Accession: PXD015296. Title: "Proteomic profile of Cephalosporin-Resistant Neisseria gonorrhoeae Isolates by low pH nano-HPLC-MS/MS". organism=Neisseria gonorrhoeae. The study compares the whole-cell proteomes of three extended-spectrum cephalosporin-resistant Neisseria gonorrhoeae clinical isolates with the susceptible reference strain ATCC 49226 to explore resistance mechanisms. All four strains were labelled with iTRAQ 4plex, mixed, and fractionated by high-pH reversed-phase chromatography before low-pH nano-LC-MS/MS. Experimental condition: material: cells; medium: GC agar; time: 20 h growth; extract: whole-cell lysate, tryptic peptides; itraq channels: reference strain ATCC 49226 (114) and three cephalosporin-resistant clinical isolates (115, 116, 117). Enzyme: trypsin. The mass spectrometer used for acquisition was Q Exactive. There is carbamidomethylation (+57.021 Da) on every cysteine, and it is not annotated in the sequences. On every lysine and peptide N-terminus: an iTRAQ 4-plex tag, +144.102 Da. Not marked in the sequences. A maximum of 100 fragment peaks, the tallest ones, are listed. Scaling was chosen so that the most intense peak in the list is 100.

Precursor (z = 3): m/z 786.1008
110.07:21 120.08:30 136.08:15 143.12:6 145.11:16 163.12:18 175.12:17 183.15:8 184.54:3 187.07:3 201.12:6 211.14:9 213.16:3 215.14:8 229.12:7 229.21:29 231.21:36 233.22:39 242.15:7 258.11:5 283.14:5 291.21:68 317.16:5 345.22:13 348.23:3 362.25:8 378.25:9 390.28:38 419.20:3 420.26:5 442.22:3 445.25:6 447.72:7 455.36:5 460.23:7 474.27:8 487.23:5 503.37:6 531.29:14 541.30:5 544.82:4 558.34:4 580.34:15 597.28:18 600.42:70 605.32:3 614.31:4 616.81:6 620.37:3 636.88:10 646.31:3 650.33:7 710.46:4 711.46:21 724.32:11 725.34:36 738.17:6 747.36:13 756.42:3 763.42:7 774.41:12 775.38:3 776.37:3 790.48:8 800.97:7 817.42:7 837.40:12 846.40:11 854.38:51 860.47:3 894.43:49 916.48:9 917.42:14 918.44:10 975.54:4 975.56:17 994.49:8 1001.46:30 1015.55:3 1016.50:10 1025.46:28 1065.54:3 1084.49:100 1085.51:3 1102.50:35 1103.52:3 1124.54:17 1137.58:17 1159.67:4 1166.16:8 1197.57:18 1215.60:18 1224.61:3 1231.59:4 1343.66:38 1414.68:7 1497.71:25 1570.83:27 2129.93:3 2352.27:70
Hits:
- NNSHQEFTLQATLQPIVK: very strong, 99%
Mods: only the fixed ones | Theoretical neutral mass: 2355.2790 Da | Mass error: +0.7 ppm | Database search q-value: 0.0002
Annotation: [(110.07, "H immonium"), (120.08, "F immonium"), (145.11, "tag ion"), (183.15, "internal PI-CO"), (211.14, "internal PI"), (213.16, "internal IV"), (215.14, "internal TL"), (242.15, "internal LQ"), (258.11, "internal QE"), (291.21, "y1"), (390.28, "y2"), (442.22, "b3-H2O"), (460.23, "b3"), (503.37, "y3"), (597.28, "b4"), (600.42, "y4"), (711.46, "y5-NH3"), (725.34, "b5"), (854.38, "b6"), (1001.46, "b7"), (1084.49, "b8-H2O"), (1102.50, "b8"), (1197.57, "b9-H2O"), (1215.60, "b9"), (1343.66, "b10"), (1414.68, "b11"), (1497.71, "b12-H2O")]
Probably co-isolated: TFNCGIGMVVIVAAEDADAVR [z=3] - y1 175.12, y3 345.22, y5 531.29, y6 646.31, b5 724.32, b6 837.40, y8 846.40, b7 894.43, y10 1016.50, b8 1025.46, b9 1124.54